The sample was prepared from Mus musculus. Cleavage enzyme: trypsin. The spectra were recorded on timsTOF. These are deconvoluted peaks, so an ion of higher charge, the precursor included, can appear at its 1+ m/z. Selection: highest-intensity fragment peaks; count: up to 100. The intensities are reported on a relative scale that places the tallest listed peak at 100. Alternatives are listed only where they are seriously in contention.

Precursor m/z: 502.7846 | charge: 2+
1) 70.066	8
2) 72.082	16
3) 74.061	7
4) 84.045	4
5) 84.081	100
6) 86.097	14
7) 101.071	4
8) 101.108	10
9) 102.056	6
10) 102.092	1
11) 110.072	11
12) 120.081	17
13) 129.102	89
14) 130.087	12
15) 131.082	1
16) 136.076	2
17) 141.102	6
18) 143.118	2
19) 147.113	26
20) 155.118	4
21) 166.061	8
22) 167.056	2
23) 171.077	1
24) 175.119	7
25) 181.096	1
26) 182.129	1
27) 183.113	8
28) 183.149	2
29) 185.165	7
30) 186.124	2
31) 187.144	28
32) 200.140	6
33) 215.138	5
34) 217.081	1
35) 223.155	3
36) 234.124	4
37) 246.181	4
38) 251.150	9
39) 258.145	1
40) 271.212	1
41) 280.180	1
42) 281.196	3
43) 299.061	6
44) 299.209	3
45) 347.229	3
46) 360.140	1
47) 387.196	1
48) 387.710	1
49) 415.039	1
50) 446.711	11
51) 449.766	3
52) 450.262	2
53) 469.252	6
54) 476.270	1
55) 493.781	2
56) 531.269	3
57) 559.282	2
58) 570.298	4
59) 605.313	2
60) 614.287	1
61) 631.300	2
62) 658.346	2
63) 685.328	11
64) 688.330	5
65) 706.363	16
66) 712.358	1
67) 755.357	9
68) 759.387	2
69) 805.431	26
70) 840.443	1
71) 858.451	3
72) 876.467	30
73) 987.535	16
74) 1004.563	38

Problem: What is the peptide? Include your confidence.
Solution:
  KAVTEETVK | 0.99

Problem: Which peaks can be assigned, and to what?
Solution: 84.081: immonium K-NH3; 129.102: y1-H2O; 1004.563: parent; 876.467: y8; 147.113: y1; 805.431: y7; 706.363: y6; 72.082: immonium V; 130.087: y1-NH3; 101.108: a1; 183.113: b2-NH3; 74.061: immonium T; 200.140: b2; 102.056: immonium E; 246.181: y2; 84.045: immonium E-H2O; 281.196: b3-H2O; 858.451: b8; 299.209: b3; 347.229: y3; 658.346: b6; 493.781: parent-H2O++; 759.387: b7; 605.313: y5; 182.129: b2-H2O; 476.270: y4; 840.443: b8-H2O; 360.140: int. TEE; 271.212: a3

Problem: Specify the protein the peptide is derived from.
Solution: Tryptophan--tRNA ligase, cytoplasmic (Wars1, P32921), residues 454 to 462.

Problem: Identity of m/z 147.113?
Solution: m/z 147.113 is identified as y1, representing the last residue (K), charge 1+.

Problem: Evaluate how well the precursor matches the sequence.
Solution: The computed m/z is 502.7848; the error is therefore -0.3 ppm.